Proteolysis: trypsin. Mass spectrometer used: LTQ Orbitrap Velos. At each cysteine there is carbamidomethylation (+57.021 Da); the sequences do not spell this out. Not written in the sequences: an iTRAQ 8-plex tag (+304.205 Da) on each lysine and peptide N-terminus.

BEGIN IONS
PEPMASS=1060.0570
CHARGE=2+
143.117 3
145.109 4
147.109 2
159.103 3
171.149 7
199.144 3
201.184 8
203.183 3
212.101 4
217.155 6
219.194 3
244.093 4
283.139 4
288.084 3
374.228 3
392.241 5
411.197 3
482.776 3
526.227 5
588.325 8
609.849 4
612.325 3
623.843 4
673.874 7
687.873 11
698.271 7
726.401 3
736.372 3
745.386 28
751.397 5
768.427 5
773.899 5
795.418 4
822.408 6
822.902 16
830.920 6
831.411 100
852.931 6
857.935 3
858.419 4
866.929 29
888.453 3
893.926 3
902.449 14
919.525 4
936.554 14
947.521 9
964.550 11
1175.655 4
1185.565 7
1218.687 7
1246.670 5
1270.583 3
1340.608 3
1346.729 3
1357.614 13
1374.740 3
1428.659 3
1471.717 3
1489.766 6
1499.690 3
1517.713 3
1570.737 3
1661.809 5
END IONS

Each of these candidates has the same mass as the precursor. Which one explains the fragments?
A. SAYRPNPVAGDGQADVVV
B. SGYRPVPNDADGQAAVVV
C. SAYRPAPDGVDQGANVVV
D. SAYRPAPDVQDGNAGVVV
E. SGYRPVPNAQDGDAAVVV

The answer is E. Matching b and y ions: 5 for A, 10 for B, 3 for C, 4 for D and 16 for E.

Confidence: 99%
Fragment annotation: y2 217.155, b1 392.241, b3 612.325, b4 768.427, b6 964.550, b8 1175.655, b9 1246.670, b9^2+ 623.843, b10 1374.740, b10^2+ 687.873, b11 1489.766, b12^2+ 773.899, b13 1661.809, b13^2+ 831.411, b14^2+ 866.929, b15^2+ 902.449, y2-18 199.144, b4-17 751.397, b6-17 947.521, b11-18^2+ 736.372, b13-18^2+ 822.408, b13-17^2+ 822.902, b14-18^2+ 857.935, b14-17^2+ 858.419, b15-17^2+ 893.926, a6 936.554, a9 1218.687, PN internal 212.101, QD internal 244.093, PNA internal 283.139, DGD internal 288.084, PNAQ internal 411.197, PNAQD internal 526.227